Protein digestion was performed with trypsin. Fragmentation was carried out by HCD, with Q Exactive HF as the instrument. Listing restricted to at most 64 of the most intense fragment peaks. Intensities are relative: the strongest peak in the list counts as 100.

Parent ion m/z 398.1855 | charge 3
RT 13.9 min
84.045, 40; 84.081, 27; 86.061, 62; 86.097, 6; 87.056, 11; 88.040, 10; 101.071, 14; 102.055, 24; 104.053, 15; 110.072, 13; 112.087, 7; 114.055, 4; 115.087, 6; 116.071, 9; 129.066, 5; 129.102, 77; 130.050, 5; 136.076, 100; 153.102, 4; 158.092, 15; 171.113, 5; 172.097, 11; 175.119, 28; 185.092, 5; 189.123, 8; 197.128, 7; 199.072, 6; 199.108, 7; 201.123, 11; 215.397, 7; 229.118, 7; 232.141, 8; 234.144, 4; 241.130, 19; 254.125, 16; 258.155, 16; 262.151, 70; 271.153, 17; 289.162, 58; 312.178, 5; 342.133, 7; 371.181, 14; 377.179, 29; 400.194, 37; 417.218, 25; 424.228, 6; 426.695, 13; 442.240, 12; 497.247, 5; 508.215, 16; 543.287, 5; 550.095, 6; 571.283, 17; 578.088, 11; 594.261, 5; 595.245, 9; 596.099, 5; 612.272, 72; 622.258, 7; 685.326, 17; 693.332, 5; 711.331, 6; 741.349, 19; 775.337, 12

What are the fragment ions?
175.12 -> y1 | 262.15 -> y2 | 377.18 -> y3 | 508.22 -> y4 | 622.26 -> y5 | 258.16 -> b2 | 442.24 -> b4 | 571.28 -> b5 | 685.33 -> b6 | 158.09 -> y1-17 | 241.13 -> b2-17 | 424.23 -> b4-18 | 543.29 -> a5 | 84.05 -> imm. E-18 | 87.06 -> imm. N | 88.04 -> imm. D | 102.06 -> imm. E | 104.05 -> imm. M | 112.09 -> imm. R-17

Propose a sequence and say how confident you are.
TRPSENMDSR
Conf.: confident, 99%
Other contenders: -

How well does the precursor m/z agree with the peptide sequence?
The theoretical value, m/z 398.1840, yields a relative error of +3.7 ppm.

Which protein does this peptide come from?
Signal-induced proliferation-associated 1-like protein 1 (SIPA1L1, O43166), residues 143 to 152.

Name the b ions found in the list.
b2, b4, b5 and b6.

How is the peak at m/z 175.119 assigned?
It is y1 at m/z 175.119: the last residue (R), charge 1+.